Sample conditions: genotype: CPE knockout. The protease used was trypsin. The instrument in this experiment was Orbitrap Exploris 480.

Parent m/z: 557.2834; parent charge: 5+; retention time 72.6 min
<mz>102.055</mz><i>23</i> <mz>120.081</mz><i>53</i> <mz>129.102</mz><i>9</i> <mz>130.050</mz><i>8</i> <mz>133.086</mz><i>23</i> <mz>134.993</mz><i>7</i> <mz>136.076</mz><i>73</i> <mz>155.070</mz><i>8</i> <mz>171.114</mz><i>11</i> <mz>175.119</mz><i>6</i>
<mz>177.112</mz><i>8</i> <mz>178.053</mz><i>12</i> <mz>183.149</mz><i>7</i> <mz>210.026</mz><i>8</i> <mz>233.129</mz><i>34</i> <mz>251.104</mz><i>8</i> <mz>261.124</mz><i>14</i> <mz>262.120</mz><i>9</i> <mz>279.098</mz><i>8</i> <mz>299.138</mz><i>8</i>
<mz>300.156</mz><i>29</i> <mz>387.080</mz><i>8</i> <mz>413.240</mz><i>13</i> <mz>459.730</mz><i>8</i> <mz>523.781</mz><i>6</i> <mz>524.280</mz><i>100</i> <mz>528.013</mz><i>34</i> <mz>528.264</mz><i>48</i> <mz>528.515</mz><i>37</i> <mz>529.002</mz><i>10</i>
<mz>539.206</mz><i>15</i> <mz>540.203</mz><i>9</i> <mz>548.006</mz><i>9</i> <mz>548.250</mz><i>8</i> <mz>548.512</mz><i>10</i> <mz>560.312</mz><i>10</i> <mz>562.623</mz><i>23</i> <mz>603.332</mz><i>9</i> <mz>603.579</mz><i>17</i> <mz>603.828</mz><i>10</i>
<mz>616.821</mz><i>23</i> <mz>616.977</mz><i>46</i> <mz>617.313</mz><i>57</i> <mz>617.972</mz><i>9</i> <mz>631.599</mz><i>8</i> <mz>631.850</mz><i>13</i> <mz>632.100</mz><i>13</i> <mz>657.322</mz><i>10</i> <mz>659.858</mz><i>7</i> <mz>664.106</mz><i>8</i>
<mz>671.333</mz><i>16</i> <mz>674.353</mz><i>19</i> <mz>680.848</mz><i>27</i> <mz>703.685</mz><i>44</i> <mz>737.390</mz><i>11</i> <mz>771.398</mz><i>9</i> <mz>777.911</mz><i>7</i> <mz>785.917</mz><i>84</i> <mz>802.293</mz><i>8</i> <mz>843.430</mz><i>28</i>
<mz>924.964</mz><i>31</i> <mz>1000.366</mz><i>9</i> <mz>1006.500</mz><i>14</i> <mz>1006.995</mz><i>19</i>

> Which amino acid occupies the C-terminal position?
R, that is, arginine.

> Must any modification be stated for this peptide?
None.

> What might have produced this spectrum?
LGELFNPYYDPLQWKSSHFERR
Conf.: firm
Other possibilities: none in contention

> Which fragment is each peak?
524.280  y12^3
785.917  y12^2
136.076  imm. Y
617.313  y14^3+i
120.081  imm. F
616.977  y14^3
703.685  y16^3
233.129  int. PY-28
924.964  y14^2
300.156  b3
843.430  y13^2
680.848  y10^2
562.623  y13^3
102.055  imm. E
616.821  y9^2
674.353  b6
1006.995  y15^2+i
671.333  y15^3
261.124  int. PY
1006.500  y15^2
413.240  b4
737.390  y11^2
171.114  b2
560.312  b5
657.322  b6-17
262.120  int. FN
771.398  b7
459.730  y7^2
251.104  int. YD-28
279.098  int. YD
175.119  y1
523.781  y8^2